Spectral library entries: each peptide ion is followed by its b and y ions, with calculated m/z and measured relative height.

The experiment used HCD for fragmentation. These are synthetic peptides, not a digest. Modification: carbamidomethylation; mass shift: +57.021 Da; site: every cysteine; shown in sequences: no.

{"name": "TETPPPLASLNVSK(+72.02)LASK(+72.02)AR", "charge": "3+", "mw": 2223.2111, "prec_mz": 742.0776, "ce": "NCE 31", "mz_values": [175.119, 231.098, 246.156, 332.145, 359.216, 446.272, 459.274, 526.251, 533.304, 604.341, 623.304, 665.888, 717.425, 744.923, 754.404, 807.425, 849.991, 894.457, 898.517, 917.541, 947.044, 997.568, 1004.573, 1217.685, 1220.652, 1417.801], "intensity_values": [404, 917, 258, 227, 81, 62, 42, 36, 673, 999, 18, 25, 605, 91, 37, 106, 101, 48, 66, 236, 462, 64, 661, 10, 16, 17], "ann": ["y1", "b2", "y2", "b3", "y6^2", "y3", "y7^2", "b5", "y4", "y5", "b6", "y11^2", "y6", "y13^2", "b14^2", "b8", "y15^2", "b9", "y16^2", "y7", "y17^2", "y18^2", "y8", "y10", "b12", "y12"]}

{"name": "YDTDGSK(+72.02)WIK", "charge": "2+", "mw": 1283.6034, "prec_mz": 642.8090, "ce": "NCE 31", "mz_values": [147.113, 260.197, 279.098, 367.216, 380.145, 395.727, 420.175, 446.276, 495.172, 503.764, 552.194, 639.226, 646.392, 733.424, 790.446, 839.342, 905.473, 1006.520, 1025.421, 1121.547, 1138.505], "intensity_values": [496, 191, 999, 10, 102, 5, 1, 330, 13, 21, 21, 10, 117, 115, 693, 9, 470, 721, 11, 452, 6], "ann": ["y1", "y2", "b2", "y5^2", "b3", "y6^2", "b7^2", "y3", "b4", "y8^2", "b5", "b6", "y4", "y5", "y6", "b7", "y7", "y8", "b8", "y9", "b9"]}

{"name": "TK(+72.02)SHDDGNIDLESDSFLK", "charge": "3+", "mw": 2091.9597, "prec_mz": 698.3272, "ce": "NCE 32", "mz_values": [147.113, 204.136, 260.197, 302.171, 321.148, 378.662, 389.203, 407.172, 407.265, 413.203, 464.194, 469.745, 494.297, 520.736, 526.262, 578.249, 609.324, 634.791, 641.289, 669.333, 696.356, 756.316, 813.337, 825.399, 843.858, 917.392, 927.380, 938.483, 996.463, 1040.464, 1053.510, 1155.491, 1166.594, 1268.575, 1337.658, 1599.677], "intensity_values": [399, 10, 197, 290, 32, 54, 66, 137, 117, 59, 861, 41, 272, 138, 77, 785, 147, 19, 108, 4, 697, 58, 144, 849, 11, 18, 999, 610, 8, 174, 689, 493, 63, 55, 15, 11], "ann": ["y1", "y3^2", "y2", "b2", "b5^2", "b6^2", "b3", "b7^2", "y3", "y7^2", "b8^2", "y8^2", "y4", "b9^2", "b4", "b10^2", "y5", "b11^2", "b5", "y12^2", "y6", "b6", "b7", "y7", "b15^2", "b16^2", "b8", "y8", "y17^2", "b9", "y9", "b10", "y10", "b11", "y12", "b14"]}

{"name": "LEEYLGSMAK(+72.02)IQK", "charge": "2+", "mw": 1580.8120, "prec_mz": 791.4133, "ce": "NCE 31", "mz_values": [147.113, 243.134, 275.171, 372.177, 388.255, 535.240, 588.372, 659.409, 790.449, 792.377, 877.481, 934.503, 1047.587, 1210.650, 1339.693, 1468.735], "intensity_values": [365, 999, 320, 395, 111, 347, 41, 225, 137, 899, 223, 395, 168, 19, 46, 32], "ann": ["y1", "b2", "y2", "b3", "y3", "b4", "y4", "y5", "y6", "b7", "y7", "y8", "y9", "y10", "y11", "y12"]}

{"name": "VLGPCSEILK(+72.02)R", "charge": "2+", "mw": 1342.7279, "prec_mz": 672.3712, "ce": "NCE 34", "mz_values": [175.119, 213.160, 270.181, 375.235, 488.319, 566.295, 601.403, 730.446, 817.478, 1131.583], "intensity_values": [496, 211, 124, 230, 380, 800, 438, 312, 999, 341], "ann": ["y1", "b2", "b3", "y2", "y3", "y9^2", "y4", "y5", "y6", "y9"]}

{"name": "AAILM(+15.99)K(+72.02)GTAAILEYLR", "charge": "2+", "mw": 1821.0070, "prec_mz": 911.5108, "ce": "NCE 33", "mz_values": [143.081, 175.119, 256.166, 288.203, 369.250, 451.266, 516.285, 580.309, 693.393, 806.477, 877.514, 948.551, 1049.599, 1106.620, 1306.737, 1453.772], "intensity_values": [66, 459, 343, 108, 104, 119, 54, 103, 196, 130, 220, 272, 204, 999, 515, 143], "ann": ["b2", "y1", "b3", "y2", "b4", "y3", "b5", "y4", "y5", "y6", "y7", "y8", "y9", "y10", "y11", "y12"]}

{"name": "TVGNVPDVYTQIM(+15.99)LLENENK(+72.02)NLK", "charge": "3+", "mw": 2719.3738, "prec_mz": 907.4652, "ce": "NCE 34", "mz_values": [147.113, 201.123, 258.145, 260.197, 374.240, 471.256, 574.356, 683.336, 688.399, 888.464, 1434.693], "intensity_values": [999, 332, 169, 354, 534, 202, 343, 197, 289, 302, 590], "ann": ["y1", "b2", "b3", "y2", "y3", "b5", "y4", "b7", "y5", "y14^2", "b13"]}